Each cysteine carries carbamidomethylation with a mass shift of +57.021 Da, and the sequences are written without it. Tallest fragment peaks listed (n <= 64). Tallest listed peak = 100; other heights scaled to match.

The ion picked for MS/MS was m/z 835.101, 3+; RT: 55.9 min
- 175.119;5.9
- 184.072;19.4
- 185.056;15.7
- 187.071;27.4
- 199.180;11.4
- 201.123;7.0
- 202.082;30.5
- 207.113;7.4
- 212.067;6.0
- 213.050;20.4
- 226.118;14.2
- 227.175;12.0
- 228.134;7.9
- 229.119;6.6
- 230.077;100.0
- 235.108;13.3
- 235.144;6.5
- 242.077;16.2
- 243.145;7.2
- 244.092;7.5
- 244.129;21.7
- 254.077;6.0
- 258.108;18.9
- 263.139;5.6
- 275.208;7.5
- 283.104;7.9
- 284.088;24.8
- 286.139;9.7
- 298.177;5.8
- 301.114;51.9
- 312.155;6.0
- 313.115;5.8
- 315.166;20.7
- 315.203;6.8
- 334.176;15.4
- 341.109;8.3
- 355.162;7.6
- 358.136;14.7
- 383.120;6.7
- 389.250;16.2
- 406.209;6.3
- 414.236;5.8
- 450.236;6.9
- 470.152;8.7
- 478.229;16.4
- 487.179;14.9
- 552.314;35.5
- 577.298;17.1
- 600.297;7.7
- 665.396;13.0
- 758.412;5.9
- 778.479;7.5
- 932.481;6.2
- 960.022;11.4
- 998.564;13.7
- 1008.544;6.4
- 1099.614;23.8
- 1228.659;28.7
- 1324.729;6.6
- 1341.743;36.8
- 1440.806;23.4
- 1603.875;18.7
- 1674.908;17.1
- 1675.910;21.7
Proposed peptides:
1. NDAGEVSGVAYVLETYGLIYNKK, probability 0.50
2. NDAGEVSGVAYVLETYGIIYNKK, probability 0.50
These differ only by I and L, which have the same mass.
Peak identities for the leading candidate: int. DA = 187.071 | int. LI-CO = 199.180 | int. EV-CO = 201.123 | a(2) = 202.082 | int. AY-CO = 207.113 | b(2)-H2O = 212.067 | b(2)-NH3 = 213.050 | int. VSG-H2O = 226.118 | int. LI = 227.175 | int. GVA = 228.134 | int. EV = 229.119 | b(2) = 230.077 | int. AY = 235.108 | int. YV-CO = 235.144 | int. NK = 243.145 | int. DAG = 244.092 | int. VSG = 244.129 | int. AGE = 258.108 | int. YV = 263.139 | y(2) = 275.208 | b(3)-H2O = 283.104 | b(3)-NH3 = 284.088 | int. GEV = 286.139 | b(3) = 301.114 | int. SGVA = 315.166 | int. VAY = 334.176 | b(4)-NH3 = 341.109 | b(4) = 358.136 | y(3) = 389.250 | int. YNK = 406.209 | b(5)-NH3 = 470.152 | b(5) = 487.179 | y(4) = 552.314 | y(5) = 665.396 | y(6) = 778.479 | y(8) = 998.564 | y(9) = 1099.614 | y(10) = 1228.659 | y(11) = 1341.743 | y(12) = 1440.806 | y(13) = 1603.875 | y(14) = 1674.908 | y(14) M+1 = 1675.910

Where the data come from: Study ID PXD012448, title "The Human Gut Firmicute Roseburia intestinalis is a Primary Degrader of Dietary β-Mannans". Species of origin: Roseburia intestinalis L1-82. Mid-exponential cultures; bead-beating lysis, TCA precipitation, SDS-PAGE cut into five slices, in-gel tryptic digestion, C18 ZipTip desalting; nanoLC-MS/MS on Q Exactive; MaxQuant label-free quantification. Sample details: strain: L1-82; genome: PRJNA30005; medium: YCFA with 0.5% acetylated galactoglucomannan; time: mid-exponential phase. The sample was digested using trypsin. Fragmentation: HCD; instrument: Q Exactive.